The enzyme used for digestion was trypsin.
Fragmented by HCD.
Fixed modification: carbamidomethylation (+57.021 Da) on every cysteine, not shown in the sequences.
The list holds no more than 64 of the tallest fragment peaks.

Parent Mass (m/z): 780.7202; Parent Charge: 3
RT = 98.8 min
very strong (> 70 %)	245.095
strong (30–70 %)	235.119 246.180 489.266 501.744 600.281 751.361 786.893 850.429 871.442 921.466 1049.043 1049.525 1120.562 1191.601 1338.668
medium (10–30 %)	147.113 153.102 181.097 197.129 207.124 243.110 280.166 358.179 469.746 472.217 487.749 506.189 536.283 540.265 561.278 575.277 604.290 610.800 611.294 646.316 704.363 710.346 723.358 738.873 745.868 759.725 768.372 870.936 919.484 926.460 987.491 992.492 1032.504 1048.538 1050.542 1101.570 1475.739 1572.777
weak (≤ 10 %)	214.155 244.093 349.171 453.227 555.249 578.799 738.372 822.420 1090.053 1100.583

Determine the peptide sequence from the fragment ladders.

The 3+ precursor ion, m/z 780.7202, has neutral mass 2339.139 Da.

The y ladder begins at 19.018 (water plus a proton) and is read from the C-terminus:
y1 147.113: +128.095 = K
y2 246.180: +99.067 = V
y ion 489.266: +243.086 = possibly D + Q, or E + N, or G + W
y ion 604.290: +115.024 = D
y ion 751.361: +147.071 = F
y ion 850.429: +99.068 = V
y ion 921.466: +71.037 = A
y ion 1049.525: +128.059 = Q
y ion 1120.562: +71.037 = A
y ion 1191.601: +71.039 = A
y ion 1338.668: +147.067 = F
y ion 1475.739: +137.071 = H
y ion 1572.777: +97.038 = P
Step from the last y ion to MH+: 767.37 = an open gap

The b ions, taken from the N-terminus, build up from a proton (1.007):
b2 245.095: +244.088 = possibly D + E, or M(+15.99) + P
b3 358.179: +113.084 = L/I
b4 472.217: +114.038 = N
b5 600.281: +128.064 = Q
b7 768.372: +168.091 = possibly A + P

Reading, N- to C-terminus: {244.088}LNQ{168.091}PHFAAQAVFD{243.086}VK (unresolved stretches are given as masses). Any L could be I.

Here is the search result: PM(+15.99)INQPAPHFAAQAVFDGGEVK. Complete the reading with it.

PM(+15.99) accounts for the 244.088 gap (calc. 244.088).
PA accounts for the 168.091 gap (calc. 168.090).
GGE accounts for the 243.086 gap (calc. 243.086).
The peptide's calculated mass is 2339.137 Da.

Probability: 99%
Peak assignments: 147.113 -> y1, 181.097 -> b2-CH4SO, 207.124 -> PH-CO internal, 235.119 -> PH internal, 243.110 -> NQ internal, 244.093 -> GGE internal, 245.095 -> b2, 246.180 -> y2, 358.179 -> b3, 453.227 -> APHF internal, 472.217 -> b4, 489.266 -> y5, 501.744 -> b9 2+, 536.283 -> b5-CH4SO, 575.277 -> b10 2+, 600.281 -> b5, 604.290 -> y6, 610.800 -> b11 2+, 646.316 -> b12 2+, 710.346 -> b13 2+, 738.372 -> y14 2+, 738.873 -> y14 2+ isotope, 745.868 -> b14 2+, 751.361 -> y7, 768.372 -> b7, 786.893 -> y15 2+, 822.420 -> y16 2+, 850.429 -> y8, 870.936 -> y17 2+, 871.442 -> y17 2+ isotope, 921.466 -> y9, 1032.504 -> y10-NH3, 1048.538 -> y20 2+, 1049.043 -> y20 2+ isotope, 1049.525 -> y10, 1120.562 -> y11, 1191.601 -> y12, 1338.668 -> y13, 1475.739 -> y14, 1572.777 -> y15